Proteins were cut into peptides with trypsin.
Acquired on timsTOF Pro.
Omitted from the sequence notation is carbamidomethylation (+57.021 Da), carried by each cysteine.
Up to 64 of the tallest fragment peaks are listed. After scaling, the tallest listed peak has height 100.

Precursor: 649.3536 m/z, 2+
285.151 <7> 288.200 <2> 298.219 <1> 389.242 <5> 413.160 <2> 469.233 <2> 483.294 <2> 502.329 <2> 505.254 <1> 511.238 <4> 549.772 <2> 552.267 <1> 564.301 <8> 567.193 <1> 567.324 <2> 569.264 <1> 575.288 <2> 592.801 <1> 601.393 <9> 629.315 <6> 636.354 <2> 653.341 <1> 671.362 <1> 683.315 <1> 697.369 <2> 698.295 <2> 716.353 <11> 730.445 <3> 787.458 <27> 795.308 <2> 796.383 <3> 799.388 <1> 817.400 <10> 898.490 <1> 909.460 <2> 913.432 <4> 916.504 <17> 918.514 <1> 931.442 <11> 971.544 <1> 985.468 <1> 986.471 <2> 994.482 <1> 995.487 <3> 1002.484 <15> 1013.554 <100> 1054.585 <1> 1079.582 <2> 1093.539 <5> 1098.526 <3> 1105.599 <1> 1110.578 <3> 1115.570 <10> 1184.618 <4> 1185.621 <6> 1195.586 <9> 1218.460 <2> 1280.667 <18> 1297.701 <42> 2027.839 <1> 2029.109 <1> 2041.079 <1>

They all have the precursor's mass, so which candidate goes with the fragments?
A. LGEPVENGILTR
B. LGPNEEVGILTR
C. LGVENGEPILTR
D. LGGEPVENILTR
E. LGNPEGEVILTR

Answer E: LGNPEGEVILTR. The b and y ion matches total 5 for A, 7 for B, 5 for C, 5 for D and 11 for E.

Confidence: 0.99
Ions assigned:
285.151 → b3
389.242 → y3
413.160 → internal PEGE
502.329 → y4
511.238 → b5
564.301 → y10 2+
592.801 → y11 2+
601.393 → y5
730.445 → y6
787.458 → y7
796.383 → b8
898.490 → y8-H2O
909.460 → b9
916.504 → y8
1013.554 → y9
1105.599 → b11-H2O
1110.578 → y10-NH3
1184.618 → y11
1185.621 → y11 isotope
1297.701 → p
Probably co-isolated: LALANTSPEDLR, 2+, precursor 650.34. Ions: y2 288.200, b7 671.362, y6 716.353, y7 817.400, y8 931.442